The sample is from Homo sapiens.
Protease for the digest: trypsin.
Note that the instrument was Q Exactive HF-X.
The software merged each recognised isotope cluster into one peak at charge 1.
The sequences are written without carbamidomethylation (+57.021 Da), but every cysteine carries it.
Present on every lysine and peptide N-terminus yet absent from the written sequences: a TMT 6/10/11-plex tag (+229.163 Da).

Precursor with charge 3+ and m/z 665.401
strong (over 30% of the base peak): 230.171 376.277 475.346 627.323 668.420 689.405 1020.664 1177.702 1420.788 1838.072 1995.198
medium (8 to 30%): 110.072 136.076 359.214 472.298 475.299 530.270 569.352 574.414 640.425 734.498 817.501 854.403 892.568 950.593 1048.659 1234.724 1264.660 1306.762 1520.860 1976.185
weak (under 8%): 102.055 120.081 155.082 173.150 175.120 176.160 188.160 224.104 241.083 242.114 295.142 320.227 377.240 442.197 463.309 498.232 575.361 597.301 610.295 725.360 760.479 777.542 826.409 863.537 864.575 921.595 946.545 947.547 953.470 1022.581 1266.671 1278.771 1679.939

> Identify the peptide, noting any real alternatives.
FKASGVEGADVVK - very strong

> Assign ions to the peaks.
| m/z | ion |
|---|---|
| 102.055 | E immonium |
| 120.081 | F immonium |
| 230.171 | intact tag |
| 376.277 | y1 |
| 377.240 | b1 |
| 475.299 | b5^2 |
| 475.346 | y2 |
| 574.414 | y3 |
| 734.498 | b2 |
| 760.479 | y5 |
| 777.542 | a3 |
| 817.501 | y6 |
| 864.575 | a4 |
| 892.568 | b4 |
| 946.545 | y7 |
| 947.547 | y7 isotope |
| 1020.664 | a6 |
| 1048.659 | b6 |
| 1177.702 | b7 |
| 1234.724 | b8 |
| 1420.788 | b10 |

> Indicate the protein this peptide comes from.
Hexokinase-1 (HK1, P19367), residues 175 to 187.

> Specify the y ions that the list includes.
y1, y2, y3, y5, y6 and y7.